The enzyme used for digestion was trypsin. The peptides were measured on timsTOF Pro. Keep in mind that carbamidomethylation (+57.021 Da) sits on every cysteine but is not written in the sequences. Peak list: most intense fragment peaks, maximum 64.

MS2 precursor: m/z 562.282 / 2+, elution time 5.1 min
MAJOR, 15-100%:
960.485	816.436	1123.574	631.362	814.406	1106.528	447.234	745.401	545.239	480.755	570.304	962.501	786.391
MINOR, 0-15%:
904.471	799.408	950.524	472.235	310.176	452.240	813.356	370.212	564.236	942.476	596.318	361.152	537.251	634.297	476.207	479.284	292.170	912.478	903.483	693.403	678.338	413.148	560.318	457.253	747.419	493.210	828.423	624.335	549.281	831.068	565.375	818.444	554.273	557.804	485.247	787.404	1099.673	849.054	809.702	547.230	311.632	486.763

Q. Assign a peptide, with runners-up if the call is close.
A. {"YGSANALHYK": "99%"}

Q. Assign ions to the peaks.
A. 310.176 -> y2, 361.152 -> b4-H2O, 370.212 -> internal ANAL, 447.234 -> y3, 452.240 -> y8^2+, 472.235 -> y9-NH3^2+, 480.755 -> y9^2+, 493.210 -> b5, 560.318 -> y4, 564.236 -> b6, 631.362 -> y5, 745.401 -> y6, 799.408 -> y7-NH3, 816.436 -> y7, 903.483 -> y8, 942.476 -> y9-H2O, 960.485 -> y9

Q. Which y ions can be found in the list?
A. y2, y3, y4, y5, y6, y7, y8 and y9.